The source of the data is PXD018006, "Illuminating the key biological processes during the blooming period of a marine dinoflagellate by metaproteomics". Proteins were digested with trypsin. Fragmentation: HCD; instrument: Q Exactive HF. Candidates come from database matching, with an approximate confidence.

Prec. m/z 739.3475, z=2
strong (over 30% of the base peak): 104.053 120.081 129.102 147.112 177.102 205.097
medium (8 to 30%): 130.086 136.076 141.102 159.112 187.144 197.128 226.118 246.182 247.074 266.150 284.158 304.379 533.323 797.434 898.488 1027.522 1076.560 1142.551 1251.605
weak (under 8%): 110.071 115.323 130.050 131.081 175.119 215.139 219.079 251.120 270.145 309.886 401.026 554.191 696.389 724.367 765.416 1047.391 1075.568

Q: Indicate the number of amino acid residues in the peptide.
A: It contains 13 residues.

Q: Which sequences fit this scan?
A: GFMDETTYTSVVK (almost certain, 99%)

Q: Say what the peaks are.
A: {"imm M": 104.053, "a2": 177.102, "imm F": 120.081, "y1-H2O": 129.102, "b2": 205.097, "y1": 147.112, "y10": 1142.551, "int MD": 247.074, "y7": 797.434, "y9": 1027.522, "imm Y": 136.076, "y2": 246.182, "y8": 898.488, "y5": 533.323, "y1-NH3": 130.086, "y6": 696.389, "int MD-CO": 219.079}

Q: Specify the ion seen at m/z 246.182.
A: Identity of m/z 246.182: y2 - the last 2 residues (VK), charge 1+.

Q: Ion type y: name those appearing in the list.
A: y1, y2, y5, y6, y7, y8, y9 and y10.

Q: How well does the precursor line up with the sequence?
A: The calculated m/z equals 739.3476; accordingly, the error equals -0.1 ppm.

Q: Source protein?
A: sulfate adenylyltransferase (PCOR1329_LOCUS37923, A0ABN9TD39, Prorocentrum cordatum), residues 117 to 129.